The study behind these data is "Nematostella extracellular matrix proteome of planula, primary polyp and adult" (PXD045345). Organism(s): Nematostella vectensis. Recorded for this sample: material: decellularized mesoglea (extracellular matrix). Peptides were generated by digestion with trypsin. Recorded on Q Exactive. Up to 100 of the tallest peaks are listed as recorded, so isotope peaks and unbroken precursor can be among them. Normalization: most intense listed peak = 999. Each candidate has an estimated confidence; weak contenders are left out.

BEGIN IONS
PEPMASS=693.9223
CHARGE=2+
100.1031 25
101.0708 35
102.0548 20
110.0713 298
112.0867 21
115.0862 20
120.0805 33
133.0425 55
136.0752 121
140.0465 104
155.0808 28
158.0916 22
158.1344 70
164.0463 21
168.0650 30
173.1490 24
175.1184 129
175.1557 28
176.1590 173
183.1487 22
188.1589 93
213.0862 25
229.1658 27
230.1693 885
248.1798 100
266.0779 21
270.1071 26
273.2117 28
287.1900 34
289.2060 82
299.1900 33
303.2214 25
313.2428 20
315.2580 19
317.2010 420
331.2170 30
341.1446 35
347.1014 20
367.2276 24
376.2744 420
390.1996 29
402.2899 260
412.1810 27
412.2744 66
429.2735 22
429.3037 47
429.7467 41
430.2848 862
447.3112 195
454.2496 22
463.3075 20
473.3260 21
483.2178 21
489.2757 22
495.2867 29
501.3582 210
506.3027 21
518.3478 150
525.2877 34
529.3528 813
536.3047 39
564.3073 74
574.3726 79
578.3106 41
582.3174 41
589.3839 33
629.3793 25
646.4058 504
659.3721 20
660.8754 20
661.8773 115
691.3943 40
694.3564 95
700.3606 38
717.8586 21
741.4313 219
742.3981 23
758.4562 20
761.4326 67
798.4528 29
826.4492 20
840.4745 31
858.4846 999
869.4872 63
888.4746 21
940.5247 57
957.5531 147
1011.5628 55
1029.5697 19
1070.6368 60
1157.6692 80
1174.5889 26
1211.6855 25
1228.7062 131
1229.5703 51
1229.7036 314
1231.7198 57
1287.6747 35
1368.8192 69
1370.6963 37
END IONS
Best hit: (tmt)-SIVPDGAAAK(tmt)
Match confidence: 99%
Elemental formula: C56[13C]8H109N13[15N]2O18 | Protein's organism: Nematostella vectensis | Neutral mass: 1385.830 Da | Stretches of unproven order: none
Peak labels: 213.0862 -> internal PD, 230.1693 -> intact tag, 270.1071 -> internal PDG, 289.2060 -> a_1, 317.2010 -> b_1, 341.1446 -> internal PDGA, 376.2744 -> y_1, 402.2899 -> a_2, 412.1810 -> internal PDGAA, 412.2744 -> b_2-H2O, 429.3037 -> y_2-H2O, 429.7467 -> y_7 2+, 430.2848 -> b_2, 447.3112 -> y_2, 483.2178 -> internal PDGAAA, 501.3582 -> a_3, 518.3478 -> y_3, 529.3528 -> b_3, 589.3839 -> y_4, 629.3793 -> y_5-NH3, 646.4058 -> y_5, 741.4313 -> b_5, 761.4326 -> y_6, 798.4528 -> b_6, 840.4745 -> y_7-H2O, 858.4846 -> y_7, 869.4872 -> b_7, 940.5247 -> b_8, 957.5531 -> y_8, 1011.5628 -> b_9, 1070.6368 -> y_9